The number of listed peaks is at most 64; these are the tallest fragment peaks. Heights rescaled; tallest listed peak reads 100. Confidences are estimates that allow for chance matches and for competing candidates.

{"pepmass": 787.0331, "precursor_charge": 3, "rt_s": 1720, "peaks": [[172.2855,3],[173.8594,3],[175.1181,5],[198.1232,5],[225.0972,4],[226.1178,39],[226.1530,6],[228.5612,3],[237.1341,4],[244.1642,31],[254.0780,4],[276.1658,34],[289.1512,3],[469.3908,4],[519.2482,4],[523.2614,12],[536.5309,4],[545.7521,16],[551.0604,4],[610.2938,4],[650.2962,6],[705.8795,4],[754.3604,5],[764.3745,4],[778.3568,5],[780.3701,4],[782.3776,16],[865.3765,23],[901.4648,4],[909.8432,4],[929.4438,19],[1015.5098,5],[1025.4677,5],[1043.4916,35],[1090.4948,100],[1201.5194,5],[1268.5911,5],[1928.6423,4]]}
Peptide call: ASLNHSTAFNPQPQSQMQDTR with an M+1 precursor
Estimated probability: 0.90
Mods: none
Chemical formula: C97H152N32O35S
Calculated monoisotopic mass: 2357.0819 Da
Matched intensity: 85%
Bonds covered: 12 of 20
Taxon: Homo sapiens
Precursor neutral mass: 2358.077 Da (M+1 peak)
Order not fixed by the main ion series: A1-H5, T7-A8, P11-Q12, P13-Q14, Q18-D19
What each peak is:
m/z 175.12: y1
m/z 198.12: internal-PQ-CO
m/z 225.10: internal-HS
m/z 226.12: internal-PQ
m/z 244.16: a3
m/z 276.17: y2
m/z 519.25: y4
m/z 523.26: b5
m/z 545.75: y9++
m/z 610.29: b6
m/z 650.30: y5
m/z 764.37: b8-H2O
m/z 778.36: y6
m/z 782.38: b8
m/z 865.38: y7
m/z 929.44: b9
m/z 1025.47: b10-H2O
m/z 1043.49: b10
m/z 1090.49: y9
m/z 1201.52: y10-NH3
m/z 1268.59: b12

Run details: The sample under study is from Homo sapiens. The sample: clinical group: rheumatoid arthritis; material: CD4+ T cells; method: LC-MS/MS Q Exactive. Enzyme: trypsin. MS/MS fragmentation: HCD.